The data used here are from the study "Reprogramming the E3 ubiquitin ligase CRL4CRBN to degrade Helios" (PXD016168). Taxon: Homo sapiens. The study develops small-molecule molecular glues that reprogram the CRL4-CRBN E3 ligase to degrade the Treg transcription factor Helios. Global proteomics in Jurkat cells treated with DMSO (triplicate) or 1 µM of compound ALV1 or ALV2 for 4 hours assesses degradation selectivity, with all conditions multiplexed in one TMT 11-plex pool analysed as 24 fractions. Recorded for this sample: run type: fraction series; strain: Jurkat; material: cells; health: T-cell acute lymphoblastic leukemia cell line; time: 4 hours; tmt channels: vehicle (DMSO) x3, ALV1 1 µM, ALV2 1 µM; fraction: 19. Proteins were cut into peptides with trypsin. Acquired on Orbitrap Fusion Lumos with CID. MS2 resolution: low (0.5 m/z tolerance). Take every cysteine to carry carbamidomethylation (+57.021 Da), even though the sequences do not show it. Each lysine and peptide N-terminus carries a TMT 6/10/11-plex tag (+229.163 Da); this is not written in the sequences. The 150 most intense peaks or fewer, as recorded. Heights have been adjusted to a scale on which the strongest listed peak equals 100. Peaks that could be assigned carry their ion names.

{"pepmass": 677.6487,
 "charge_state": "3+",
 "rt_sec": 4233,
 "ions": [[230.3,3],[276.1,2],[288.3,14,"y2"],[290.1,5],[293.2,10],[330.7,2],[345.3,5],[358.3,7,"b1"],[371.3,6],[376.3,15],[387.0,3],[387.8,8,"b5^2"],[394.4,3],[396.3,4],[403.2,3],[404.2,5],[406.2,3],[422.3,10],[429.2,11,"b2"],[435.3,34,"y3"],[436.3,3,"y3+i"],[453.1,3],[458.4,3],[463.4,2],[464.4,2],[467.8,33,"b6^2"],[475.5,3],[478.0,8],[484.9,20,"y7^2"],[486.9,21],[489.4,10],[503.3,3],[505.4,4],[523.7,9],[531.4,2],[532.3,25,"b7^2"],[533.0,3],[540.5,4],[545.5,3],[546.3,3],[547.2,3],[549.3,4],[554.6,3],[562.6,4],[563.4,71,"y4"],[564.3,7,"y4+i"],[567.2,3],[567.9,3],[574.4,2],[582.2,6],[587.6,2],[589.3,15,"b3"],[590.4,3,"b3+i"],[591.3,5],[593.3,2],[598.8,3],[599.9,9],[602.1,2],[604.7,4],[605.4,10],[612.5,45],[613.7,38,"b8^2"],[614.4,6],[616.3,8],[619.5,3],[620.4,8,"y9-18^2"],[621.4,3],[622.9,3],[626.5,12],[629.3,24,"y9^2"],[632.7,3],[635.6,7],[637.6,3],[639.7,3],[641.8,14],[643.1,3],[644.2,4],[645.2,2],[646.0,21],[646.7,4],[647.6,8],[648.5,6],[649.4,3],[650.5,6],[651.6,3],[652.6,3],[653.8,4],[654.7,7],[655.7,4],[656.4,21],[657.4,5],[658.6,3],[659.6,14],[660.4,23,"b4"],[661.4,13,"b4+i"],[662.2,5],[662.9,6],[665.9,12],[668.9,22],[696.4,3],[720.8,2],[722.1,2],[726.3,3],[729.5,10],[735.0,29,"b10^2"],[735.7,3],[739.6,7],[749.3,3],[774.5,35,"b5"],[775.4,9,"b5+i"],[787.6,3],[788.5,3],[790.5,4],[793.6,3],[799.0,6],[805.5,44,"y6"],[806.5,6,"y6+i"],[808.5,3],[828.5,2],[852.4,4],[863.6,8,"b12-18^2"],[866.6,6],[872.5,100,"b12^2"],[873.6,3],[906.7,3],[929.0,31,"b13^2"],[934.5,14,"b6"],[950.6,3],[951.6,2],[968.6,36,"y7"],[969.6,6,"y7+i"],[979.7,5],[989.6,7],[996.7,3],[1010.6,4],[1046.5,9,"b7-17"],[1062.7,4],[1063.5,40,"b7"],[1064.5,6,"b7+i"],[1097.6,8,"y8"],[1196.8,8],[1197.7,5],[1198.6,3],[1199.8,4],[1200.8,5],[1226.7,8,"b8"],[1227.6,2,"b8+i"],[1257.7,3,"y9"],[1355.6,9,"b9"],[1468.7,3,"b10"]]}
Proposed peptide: QACANCEYELQM(+15.99)LR
Reliability: firm, 99%
Molecular formula: C80[13C]4H136N23[15N]O28S3 | Monoisotopic mass: 2029.9223 Da | Share of listed intensity explained: 55% | Species: Homo sapiens | Order taken from the database: none